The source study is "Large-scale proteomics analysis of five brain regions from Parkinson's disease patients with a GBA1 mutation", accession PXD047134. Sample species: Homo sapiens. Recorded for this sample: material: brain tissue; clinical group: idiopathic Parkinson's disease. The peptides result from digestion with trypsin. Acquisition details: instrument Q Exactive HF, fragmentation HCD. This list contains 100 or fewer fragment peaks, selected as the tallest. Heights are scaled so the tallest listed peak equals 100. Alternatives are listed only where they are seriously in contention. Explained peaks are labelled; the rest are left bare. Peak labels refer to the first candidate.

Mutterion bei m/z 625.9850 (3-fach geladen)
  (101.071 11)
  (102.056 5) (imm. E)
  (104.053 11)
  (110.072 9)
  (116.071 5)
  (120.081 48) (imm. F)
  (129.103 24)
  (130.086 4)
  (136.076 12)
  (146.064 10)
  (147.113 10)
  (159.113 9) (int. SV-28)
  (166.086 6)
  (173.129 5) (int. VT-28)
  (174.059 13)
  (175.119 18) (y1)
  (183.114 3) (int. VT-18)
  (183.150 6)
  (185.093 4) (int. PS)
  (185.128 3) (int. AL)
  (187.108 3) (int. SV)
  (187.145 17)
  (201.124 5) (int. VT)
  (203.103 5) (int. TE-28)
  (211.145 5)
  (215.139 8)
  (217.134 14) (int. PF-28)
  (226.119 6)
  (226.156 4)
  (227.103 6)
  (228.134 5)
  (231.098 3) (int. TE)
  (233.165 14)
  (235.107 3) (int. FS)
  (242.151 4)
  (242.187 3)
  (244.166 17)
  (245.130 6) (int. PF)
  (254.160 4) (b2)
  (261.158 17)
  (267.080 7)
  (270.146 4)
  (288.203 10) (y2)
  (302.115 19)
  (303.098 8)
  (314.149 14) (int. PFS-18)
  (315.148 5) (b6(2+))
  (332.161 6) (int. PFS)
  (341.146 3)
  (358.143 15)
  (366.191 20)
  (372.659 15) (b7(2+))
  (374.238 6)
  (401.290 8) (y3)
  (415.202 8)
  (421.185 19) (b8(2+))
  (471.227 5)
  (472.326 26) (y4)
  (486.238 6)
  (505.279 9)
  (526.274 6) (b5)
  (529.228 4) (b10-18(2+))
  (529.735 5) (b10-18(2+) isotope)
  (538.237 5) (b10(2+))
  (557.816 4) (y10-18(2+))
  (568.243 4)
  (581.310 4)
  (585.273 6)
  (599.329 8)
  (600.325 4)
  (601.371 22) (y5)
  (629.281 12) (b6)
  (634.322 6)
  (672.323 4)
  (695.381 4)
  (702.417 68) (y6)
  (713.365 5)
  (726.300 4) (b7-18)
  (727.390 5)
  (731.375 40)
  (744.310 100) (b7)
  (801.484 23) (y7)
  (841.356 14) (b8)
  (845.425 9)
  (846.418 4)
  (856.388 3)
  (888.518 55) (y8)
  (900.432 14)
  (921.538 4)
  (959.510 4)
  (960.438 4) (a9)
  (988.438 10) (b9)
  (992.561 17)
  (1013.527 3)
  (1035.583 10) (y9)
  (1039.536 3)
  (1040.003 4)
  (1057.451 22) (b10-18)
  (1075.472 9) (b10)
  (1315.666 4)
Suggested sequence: RPSANCDPFSVTEALIR [high, 99%]
Theoretical neutral mass: 1874.9309 Da | Error: +1.2 ppm | Matched intensity: 56% | Bonds covered: 13 of 16 | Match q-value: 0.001 | Source protein: Glutamine synthetase (GLUL, P15104) | Protein's organism: Homo sapiens | Order not shown by the fragments: R1-P2, S3-N5